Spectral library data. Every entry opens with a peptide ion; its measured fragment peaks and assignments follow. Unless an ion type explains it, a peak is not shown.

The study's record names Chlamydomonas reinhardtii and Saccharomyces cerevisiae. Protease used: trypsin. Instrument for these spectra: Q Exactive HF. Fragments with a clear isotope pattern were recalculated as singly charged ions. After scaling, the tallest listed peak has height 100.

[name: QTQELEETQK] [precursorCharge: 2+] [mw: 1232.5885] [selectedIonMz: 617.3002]
m/z | rel. int. | Annotation
86.097 | 46 | L/I immonium
101.072 | 28 | a1+
102.055 | 13 | E immonium
129.102 | 100 | y1-H2O+
130.087 | 22 | y1-NH3+
147.113 | 48 | y1+
212.104 | 17 | b2-H2O+
230.115 | 20 | b2+
258.146 | 22 | y2-NH3+
275.172 | 42 | y2+
341.145 | 11 | b3-NH3+
376.219 | 23 | y3+
470.188 | 24 | b4-NH3+
505.260 | 18 | y4+
582.289 | 21 | b5-H2O+
634.303 | 23 | y5+
747.390 | 23 | y6+
876.433 | 29 | y7+
Conf.: 99%

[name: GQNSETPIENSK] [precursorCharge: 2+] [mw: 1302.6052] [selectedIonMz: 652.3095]
m/z | rel. int. | Annotation
101.071 | 5 | Q immonium
102.056 | 8 | E immonium
129.102 | 69 | y1-H2O+
130.087 | 15 | y1-NH3+
147.113 | 30 | y1+
158.093 | 7 | a2+
169.061 | 40 | b2-NH3+
186.087 | 71 | b2+
202.084 | 20 | internal-NS
216.099 | 8 | internal-EN-CO
234.147 | 10 | y2+
244.093 | 9 | internal-EN
283.105 | 16 | b3-NH3+
300.130 | 6 | b3+
340.188 | 5 | internal-PIE
348.190 | 24 | y3+
459.225 | 15 | y8++
477.229 | 37 | y4+
599.237 | 6 | b6-H2O+
670.346 | 9 | y6-NH3+
687.366 | 100 | y6+
788.416 | 60 | y7+
917.465 | 7 | y8+
1004.488 | 18 | y9+
1118.538 | 33 | y10+
Conf.: 99%

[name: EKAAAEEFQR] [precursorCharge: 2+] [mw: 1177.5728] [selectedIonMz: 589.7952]
m/z | rel. int. | Annotation
84.081 | 42 | K-NH3 immonium
101.072 | 8 | Q immonium
102.055 | 14 | a1+
112.088 | 6 | R-NH3 immonium
175.119 | 47 | y1+
240.135 | 59 | b2-H2O+
258.145 | 14 | b2+
311.172 | 21 | b3-H2O+
329.184 | 20 | b3+
382.208 | 9 | b4-H2O+
450.248 | 9 | y3+
525.269 | 14 | y9++
579.288 | 17 | y4+
708.331 | 35 | y5+
779.369 | 49 | y6+
850.404 | 54 | y7+
921.440 | 100 | y8+
Conf.: 99%

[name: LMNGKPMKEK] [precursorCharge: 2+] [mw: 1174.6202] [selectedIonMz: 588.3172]
m/z | rel. int. | Annotation
84.081 | 25 | K-NH3 immonium
86.097 | 34 | L/I immonium
102.055 | 5 | E immonium
104.053 | 7 | M immonium
129.102 | 70 | y1-H2O+
130.087 | 15 | y1-NH3+
147.113 | 29 | y1+
186.124 | 13 | internal-GK
217.137 | 88 | a2+
229.100 | 6 | internal-PM
245.132 | 23 | b2+
246.091 | 6 | internal-MN
258.146 | 15 | y2-H2O+
276.157 | 11 | y2+
300.166 | 7 | internal-NGK
357.197 | 17 | internal-KPM
359.177 | 6 | b3+
404.251 | 5 | y3+
416.200 | 7 | b4+
457.742 | 6 | y8-NH3++
486.239 | 15 | internal-PMKE
535.288 | 5 | y4+
579.307 | 7 | p-H2O++
614.335 | 9 | y5-H2O+
632.344 | 100 | y5+
760.438 | 3 | y6+
817.467 | 16 | y7+
914.485 | 7 | y8-NH3+
931.504 | 77 | y8+
1062.542 | 27 | y9+
Conf.: 99%

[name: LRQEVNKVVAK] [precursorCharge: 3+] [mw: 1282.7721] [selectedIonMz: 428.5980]
m/z | rel. int. | Annotation
101.071 | 14 | Q immonium
102.055 | 17 | E immonium
112.087 | 6 | R-NH3 immonium
129.102 | 100 | y1-H2O+
130.087 | 37 | y1-NH3+
147.113 | 57 | y1+
159.113 | 12 | y3++
201.124 | 37 | y2-NH3+
218.151 | 19 | y2+
317.219 | 10 | y3+
398.251 | 6 | b3+
416.288 | 12 | y4+
499.302 | 7 | a4+
527.293 | 36 | b4+
626.361 | 15 | b5+
740.409 | 12 | b6+
949.552 | 25 | b8-H2O+
967.570 | 13 | b8+
Conf.: 99%